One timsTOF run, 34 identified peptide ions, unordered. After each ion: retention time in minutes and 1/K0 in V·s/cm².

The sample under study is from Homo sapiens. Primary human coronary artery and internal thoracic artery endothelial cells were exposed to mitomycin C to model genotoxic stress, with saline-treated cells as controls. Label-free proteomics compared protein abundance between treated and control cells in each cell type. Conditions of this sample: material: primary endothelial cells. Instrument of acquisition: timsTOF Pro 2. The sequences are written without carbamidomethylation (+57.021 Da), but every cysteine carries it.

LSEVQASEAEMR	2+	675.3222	16.1	0.936
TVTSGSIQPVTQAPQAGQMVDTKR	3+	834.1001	24.6	1.003
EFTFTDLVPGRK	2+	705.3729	43.8	0.974
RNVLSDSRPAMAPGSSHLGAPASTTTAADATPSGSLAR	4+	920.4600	25.7	0.963
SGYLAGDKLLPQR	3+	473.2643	25.8	0.756
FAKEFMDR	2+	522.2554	15.0	0.854
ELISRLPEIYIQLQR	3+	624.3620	52.3	0.858
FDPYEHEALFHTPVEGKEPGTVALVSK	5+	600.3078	38.8	0.918
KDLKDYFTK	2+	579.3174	19.1	0.894
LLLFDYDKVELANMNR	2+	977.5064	52.3	1.164
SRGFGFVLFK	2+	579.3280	44.7	0.871
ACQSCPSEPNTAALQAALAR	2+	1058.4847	34.3	1.159
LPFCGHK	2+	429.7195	11.1	0.747
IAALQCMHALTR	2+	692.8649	27.4	0.998
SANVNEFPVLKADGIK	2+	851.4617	34.9	1.080
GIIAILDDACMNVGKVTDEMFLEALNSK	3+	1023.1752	63.9	1.039
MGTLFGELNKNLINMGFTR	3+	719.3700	58.4	0.867
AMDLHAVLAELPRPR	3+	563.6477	50.5	0.836
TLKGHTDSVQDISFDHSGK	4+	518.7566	14.6	0.833
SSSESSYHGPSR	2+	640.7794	6.2	0.896
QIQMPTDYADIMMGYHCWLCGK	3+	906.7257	58.3	1.078
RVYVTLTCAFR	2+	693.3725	31.6	0.988
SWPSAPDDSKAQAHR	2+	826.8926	10.9	1.035
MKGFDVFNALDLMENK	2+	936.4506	59.1	1.113
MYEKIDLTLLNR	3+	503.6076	40.9	0.796
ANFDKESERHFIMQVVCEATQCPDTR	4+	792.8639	45.0	0.946
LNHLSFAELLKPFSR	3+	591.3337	53.6	0.886
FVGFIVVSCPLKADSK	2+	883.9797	46.9	1.132
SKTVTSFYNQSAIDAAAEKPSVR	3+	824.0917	26.2	1.042
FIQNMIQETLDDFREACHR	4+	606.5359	56.9	0.810
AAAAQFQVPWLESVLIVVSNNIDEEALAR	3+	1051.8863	64.3	1.052
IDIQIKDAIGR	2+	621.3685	29.7	0.932
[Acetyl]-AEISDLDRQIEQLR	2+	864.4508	51.3	1.108
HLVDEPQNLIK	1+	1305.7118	24.1	1.540